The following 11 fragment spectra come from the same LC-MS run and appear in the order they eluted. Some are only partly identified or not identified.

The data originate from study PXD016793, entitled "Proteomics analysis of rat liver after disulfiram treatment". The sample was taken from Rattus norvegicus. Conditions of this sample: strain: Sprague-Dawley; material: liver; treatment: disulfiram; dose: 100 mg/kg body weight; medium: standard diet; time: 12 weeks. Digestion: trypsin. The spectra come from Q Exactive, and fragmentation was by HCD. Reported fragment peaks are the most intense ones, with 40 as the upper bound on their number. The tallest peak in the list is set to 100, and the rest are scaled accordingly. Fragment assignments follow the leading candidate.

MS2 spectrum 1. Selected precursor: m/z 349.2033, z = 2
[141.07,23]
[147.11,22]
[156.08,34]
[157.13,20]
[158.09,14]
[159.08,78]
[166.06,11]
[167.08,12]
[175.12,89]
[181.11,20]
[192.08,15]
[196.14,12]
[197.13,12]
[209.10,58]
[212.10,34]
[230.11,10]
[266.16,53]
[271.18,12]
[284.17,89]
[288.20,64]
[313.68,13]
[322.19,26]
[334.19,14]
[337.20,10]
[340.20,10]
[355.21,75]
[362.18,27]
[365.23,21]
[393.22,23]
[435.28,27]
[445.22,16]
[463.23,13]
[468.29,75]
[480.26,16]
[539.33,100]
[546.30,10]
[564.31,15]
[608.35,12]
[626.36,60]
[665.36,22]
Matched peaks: 147.11 -> y1 +K; 284.17 -> y2 +H; 355.21 -> y3 +A; 468.29 -> y4 +L; 539.33 -> y5 +A; 626.36 -> y6 +S; 313.68 -> y6^2+; 159.08 -> b2 +AS; 230.11 -> b3 +A; 266.16 -> y2-H2O; 337.20 -> y3-H2O; 608.35 -> y6-H2O; 141.07 -> b2-H2O; 212.10 -> b3-H2O; 340.20 -> prec-H2O^2+; 181.11 -> int AH-CO; 209.10 -> int AH; 322.19 -> int LAH; 393.22 -> int ALAH
Matches:
1. ASALAHK | almost certain
Precursor mass error: +0.2 ppm
Neutral mass: 696.392 Da
Peptide ends: one end was not made by the enzyme
Residues whose order the peaks leave open: none

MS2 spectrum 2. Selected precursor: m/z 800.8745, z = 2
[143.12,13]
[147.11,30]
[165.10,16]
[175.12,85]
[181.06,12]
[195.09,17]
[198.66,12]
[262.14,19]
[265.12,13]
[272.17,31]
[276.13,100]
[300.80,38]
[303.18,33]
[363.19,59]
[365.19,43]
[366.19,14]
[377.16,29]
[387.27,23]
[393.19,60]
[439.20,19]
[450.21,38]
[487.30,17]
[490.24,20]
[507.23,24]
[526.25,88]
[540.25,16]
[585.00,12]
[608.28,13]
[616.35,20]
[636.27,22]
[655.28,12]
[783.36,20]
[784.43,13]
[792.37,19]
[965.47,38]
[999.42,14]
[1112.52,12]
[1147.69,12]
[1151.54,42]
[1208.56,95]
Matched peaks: 175.12 -> y1 +R; 303.18 -> y2 +Q; 487.30 -> y4 +AL; 616.35 -> y5 +E; 965.47 -> y8 +YGE; 1151.54 -> y10 +GE; 1208.56 -> y11 +G; 393.19 -> b4; 450.21 -> b5 +G; 507.23 -> b6 +G; 636.27 -> b7 +E; 365.19 -> a4; 608.28 -> a7; 195.09 -> int GH
Matches:
1. [Formyl]-IGGHGGEYGEEALQR | highly likely
Precursor mass error: +4.2 ppm
Neutral mass: 1599.734 Da
Residues whose order the peaks leave open: I1-H4, Y8-E10, A12-L13

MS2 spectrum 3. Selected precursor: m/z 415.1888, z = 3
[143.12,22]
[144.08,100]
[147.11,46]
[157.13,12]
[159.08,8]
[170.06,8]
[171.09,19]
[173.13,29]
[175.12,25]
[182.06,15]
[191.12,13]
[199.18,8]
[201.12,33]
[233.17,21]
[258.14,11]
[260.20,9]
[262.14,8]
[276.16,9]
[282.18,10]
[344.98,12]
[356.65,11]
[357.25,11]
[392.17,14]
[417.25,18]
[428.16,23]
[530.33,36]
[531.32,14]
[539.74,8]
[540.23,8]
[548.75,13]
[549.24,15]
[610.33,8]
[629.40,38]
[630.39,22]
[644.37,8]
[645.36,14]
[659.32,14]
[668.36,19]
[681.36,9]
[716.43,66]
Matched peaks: 147.11 -> y1 +K; 276.16 -> y2 +E; 548.75 -> y9^2+; 258.14 -> y2-H2O; 539.74 -> y9-H2O^2+; 540.23 -> y9-NH3^2+; 233.17 -> a2; 549.24 -> y9^2+ isotope
Matches:
1. FIQSPEDLEK with a calcium ion in place of two protons (+37.947 Da) (unlocalised) | about even
Neutral mass: 1242.545 Da

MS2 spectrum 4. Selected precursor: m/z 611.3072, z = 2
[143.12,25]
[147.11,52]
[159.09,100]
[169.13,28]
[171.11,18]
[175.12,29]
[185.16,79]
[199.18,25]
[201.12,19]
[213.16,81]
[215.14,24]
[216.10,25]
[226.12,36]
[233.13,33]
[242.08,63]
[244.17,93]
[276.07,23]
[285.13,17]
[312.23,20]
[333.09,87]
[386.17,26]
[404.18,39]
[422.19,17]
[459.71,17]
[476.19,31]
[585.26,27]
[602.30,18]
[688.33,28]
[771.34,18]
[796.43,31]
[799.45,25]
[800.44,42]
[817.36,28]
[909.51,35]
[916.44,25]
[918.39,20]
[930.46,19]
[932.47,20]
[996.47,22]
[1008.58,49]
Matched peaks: none
Matches: no peptide assigned
Neutral mass: 1220.600 Da

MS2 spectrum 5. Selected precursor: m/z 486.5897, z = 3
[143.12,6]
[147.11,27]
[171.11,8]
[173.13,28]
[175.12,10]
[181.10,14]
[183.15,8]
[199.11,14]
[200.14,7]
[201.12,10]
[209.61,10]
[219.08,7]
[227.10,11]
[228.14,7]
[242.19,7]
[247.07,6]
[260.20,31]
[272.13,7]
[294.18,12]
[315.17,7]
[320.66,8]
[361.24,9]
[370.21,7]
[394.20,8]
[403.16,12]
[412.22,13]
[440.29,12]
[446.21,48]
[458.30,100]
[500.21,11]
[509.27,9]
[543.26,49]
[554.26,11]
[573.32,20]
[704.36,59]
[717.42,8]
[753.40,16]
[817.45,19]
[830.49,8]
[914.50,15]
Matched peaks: 147.11 -> y1 +K; 260.20 -> y2 +L; 361.24 -> y3 +T; 458.30 -> y4 +P; 573.32 -> y5 +D; 704.36 -> y6 +M; 817.45 -> y7 +L; 914.50 -> y8 +P; 200.14 -> b2 +AK; 315.17 -> b3 +D; 446.21 -> b4 +M; 543.26 -> b5 +P; 272.13 -> b5^2+; 320.66 -> b6^2+ +P; 753.40 -> b7 +L; 242.19 -> y2-H2O; 440.29 -> y4-H2O; 171.11 -> int PT-CO; 181.10 -> int PT-H2O; 199.11 -> int PT; 219.08 -> int DM-CO; 247.07 -> int DM; 554.26 -> int PPLMD
Matches:
1. AKDMPPLMDPTLK selected as M+1 | almost certain
Protein: glutathione transferase (Gstt3, A0A8I6GKZ0)
Neutral mass: 1456.747 Da (M+1 peak)
Residues whose order the peaks leave open: A1-K2

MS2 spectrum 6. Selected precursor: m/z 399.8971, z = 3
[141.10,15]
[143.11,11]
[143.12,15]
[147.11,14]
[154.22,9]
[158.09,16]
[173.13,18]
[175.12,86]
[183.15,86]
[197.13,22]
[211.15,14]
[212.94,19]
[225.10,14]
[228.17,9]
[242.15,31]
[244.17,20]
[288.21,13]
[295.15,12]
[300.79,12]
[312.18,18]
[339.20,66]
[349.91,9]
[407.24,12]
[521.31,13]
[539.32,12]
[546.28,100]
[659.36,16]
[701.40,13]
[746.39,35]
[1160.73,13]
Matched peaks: 175.12 -> y1 +R; 312.18 -> y2 +H; 546.28 -> y4 +FS; 659.36 -> y5 +I; 746.39 -> y6 +S; 211.15 -> b2 +PI; 339.20 -> b3 +Q; 539.32 -> b5 +LS; 158.09 -> y1-NH3; 295.15 -> y2-NH3; 521.31 -> b5-H2O; 183.15 -> a2; 225.10 -> int SH; 242.15 -> int IQ
Matches:
1. PIQLSIFSHR | almost certain
Precursor mass error: +2.4 ppm
Protein: 5-oxoprolinase (Oplah, P97608)
Neutral mass: 1196.669 Da
Peptide ends: one end was not made by the enzyme
Residues whose order the peaks leave open: P1-I2, F7-S8

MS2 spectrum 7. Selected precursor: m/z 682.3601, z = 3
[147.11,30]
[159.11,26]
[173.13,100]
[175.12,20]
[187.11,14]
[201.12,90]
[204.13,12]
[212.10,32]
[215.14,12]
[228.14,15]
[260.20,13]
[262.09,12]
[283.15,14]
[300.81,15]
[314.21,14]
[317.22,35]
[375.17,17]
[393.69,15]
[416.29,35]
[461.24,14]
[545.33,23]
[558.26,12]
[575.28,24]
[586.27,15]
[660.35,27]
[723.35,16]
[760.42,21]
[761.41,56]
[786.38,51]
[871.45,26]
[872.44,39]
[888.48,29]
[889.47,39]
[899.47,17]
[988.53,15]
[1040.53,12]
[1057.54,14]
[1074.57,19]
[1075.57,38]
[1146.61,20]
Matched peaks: 147.11 -> y1 +K; 260.20 -> y2 +L; 317.22 -> y3 +G; 159.11 -> y3^2+; 416.29 -> y4 +V; 545.33 -> y5 +E; 660.35 -> y6 +N[Deamidated]; 761.41 -> y7 +T; 889.47 -> y8 +Q; 988.53 -> y9 +V; 1075.57 -> y10 +S; 1146.61 -> y11 +A; 201.12 -> b2 +TV; 314.21 -> b3 +L; 461.24 -> b4 +M[Oxidation]; 575.28 -> b5 +N; 786.38 -> b7 +PN; 899.47 -> b8 +I; 1057.54 -> b10 +AS; 871.45 -> y8-H2O; 872.44 -> y8-NH3; 558.26 -> b5-NH3; 173.13 -> a2; 187.11 -> int SV; 212.10 -> int NP; 228.14 -> int NI; 262.09 -> int M[Oxidation]N; 375.17 -> int LM[Oxidation]N
Matches:
1. TVLM[Oxidation]NPNIASVQTN[Deamidated]EVGLK | almost certain
Precursor mass error: +3.6 ppm
Protein: Carbamoyl-phosphate synthase [ammonia], mitochondrial (Cps1, P07756)
Neutral mass: 2044.058 Da
Residues whose order the peaks leave open: T1-V2, P6-N7

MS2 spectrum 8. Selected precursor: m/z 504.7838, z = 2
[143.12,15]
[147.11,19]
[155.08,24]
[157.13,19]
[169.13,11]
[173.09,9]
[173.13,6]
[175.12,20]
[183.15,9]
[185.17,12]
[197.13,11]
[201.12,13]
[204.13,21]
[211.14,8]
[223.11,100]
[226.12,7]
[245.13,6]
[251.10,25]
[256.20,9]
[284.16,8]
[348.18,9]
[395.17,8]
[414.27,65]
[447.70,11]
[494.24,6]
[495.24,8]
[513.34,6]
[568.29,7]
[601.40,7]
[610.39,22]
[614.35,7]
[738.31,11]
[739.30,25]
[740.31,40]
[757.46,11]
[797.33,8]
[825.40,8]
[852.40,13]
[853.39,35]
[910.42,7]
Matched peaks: 147.11 -> y1 +K; 204.13 -> y2 +G; 414.27 -> y4 +PI; 513.34 -> y5 +V; 610.39 -> y6 +P; 757.46 -> y7 +F; 251.10 -> b2 +SY; 223.11 -> a2; 169.13 -> int PV-CO; 183.15 -> int PI-CO; 197.13 -> int PV; 211.14 -> int PI; 245.13 -> int FP
Matches:
1. SYFPVPIGK selected as M+1 | almost certain
Protein: Complement factor H-related 2 (Cfhr2, A0A8I6ATZ0)
Neutral mass: 1007.553 Da (M+1 peak)
Residues whose order the peaks leave open: S1-Y2, P6-I7

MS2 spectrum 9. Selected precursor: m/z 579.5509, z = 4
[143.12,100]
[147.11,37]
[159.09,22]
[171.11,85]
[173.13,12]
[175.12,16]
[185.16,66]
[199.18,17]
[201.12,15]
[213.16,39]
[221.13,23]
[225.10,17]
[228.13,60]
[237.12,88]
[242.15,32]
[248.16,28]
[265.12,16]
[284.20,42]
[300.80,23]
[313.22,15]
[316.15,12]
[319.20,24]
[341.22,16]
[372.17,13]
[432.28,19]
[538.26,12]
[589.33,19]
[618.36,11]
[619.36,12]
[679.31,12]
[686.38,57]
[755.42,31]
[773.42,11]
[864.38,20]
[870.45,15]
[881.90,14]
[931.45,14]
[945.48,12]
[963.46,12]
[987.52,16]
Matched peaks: 147.11 -> y1 +K; 248.16 -> y2 +T; 319.20 -> y3 +A; 432.28 -> y4 +L; 618.36 -> y5 +W; 755.42 -> y6 +H; 870.45 -> y7 +N[Deamidated]; 881.90 -> y14^2+; 931.45 -> y15^2+ +V; 171.11 -> b2 +VA; 228.13 -> b3 +G; 341.22 -> b4 +L; 143.12 -> a2; 313.22 -> a4; 185.16 -> int LV-CO; 213.16 -> int LV; 225.10 -> int SH; 242.15 -> int AGL; 284.20 -> int GLL; 159.09 -> imm(W)
Matches:
1. VAGLLVLNYSHDYN[Deamidated]HWLATK | highly likely
2. VAGLLVLN[Deamidated]YSHDYNHWLATK | less likely
Precursor mass error: -0.1 ppm
Protein: Carbamoyl-phosphate synthase [ammonia], mitochondrial (Cps1, P07756)
Neutral mass: 2314.174 Da
Residues whose order the peaks leave open: V1-A2, L7-Y13

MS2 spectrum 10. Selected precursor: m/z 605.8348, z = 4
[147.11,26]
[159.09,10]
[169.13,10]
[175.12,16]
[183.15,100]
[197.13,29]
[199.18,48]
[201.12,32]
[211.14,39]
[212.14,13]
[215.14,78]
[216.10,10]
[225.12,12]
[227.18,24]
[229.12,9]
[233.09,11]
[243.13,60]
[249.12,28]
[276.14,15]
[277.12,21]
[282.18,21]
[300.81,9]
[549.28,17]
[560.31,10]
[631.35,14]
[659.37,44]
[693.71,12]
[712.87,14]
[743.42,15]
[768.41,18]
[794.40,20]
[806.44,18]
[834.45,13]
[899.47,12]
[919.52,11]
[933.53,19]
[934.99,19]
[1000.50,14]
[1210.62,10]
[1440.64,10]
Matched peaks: 147.11 -> y1 +K; 659.37 -> y6; 806.44 -> y7 +F; 919.52 -> y8 +L; 899.47 -> y15^2+; 934.99 -> y16^2+ +A; 693.71 -> y18^3+ +PI; 243.13 -> b2 +EL; 225.12 -> b2-H2O; 215.14 -> a2; 282.18 -> int PIA
Matches:
1. ELVPIAAQLDKEH[Carbamidomethyl]LFPTSQVK | less likely
2. ELVPIAAQLDK[Carbamidomethyl]EHLFPTSQVK | less likely
Neutral mass: 2419.310 Da

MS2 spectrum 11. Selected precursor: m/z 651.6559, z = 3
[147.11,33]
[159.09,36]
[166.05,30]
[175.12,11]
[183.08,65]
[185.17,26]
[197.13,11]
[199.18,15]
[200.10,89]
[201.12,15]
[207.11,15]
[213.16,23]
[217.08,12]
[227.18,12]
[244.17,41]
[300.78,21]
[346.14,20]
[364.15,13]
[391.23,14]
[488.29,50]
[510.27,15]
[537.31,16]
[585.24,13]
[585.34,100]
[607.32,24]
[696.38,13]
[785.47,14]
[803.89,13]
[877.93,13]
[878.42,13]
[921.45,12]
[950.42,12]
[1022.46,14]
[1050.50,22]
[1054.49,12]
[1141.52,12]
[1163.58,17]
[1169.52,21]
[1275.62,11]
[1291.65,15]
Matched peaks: 147.11 -> y1 +K; 391.23 -> y3 +PF; 488.29 -> y4 +P; 585.34 -> y5 +P; 1050.50 -> y8 +E[Cation:Na]WQ; 1163.58 -> y9 +L; 1291.65 -> y10 +Q; 803.89 -> y13^2+ +SEV; 200.10 -> b2 +AQ; 1054.49 -> b9; 696.38 -> y6-NH3; 183.08 -> b2-NH3; 217.08 -> int SE; 346.14 -> int FSE-H2O; 364.15 -> int FSE; 159.09 -> imm(W)
Matches:
1. AQFSEVQLEWQPPPFK, carrying a sodium ion in place of a proton (+21.982 Da) at an undetermined site | highly likely
Protein: Thiol S-methyltransferase TMT1B (Tmt1b, Q562C4)
Neutral mass: 1951.946 Da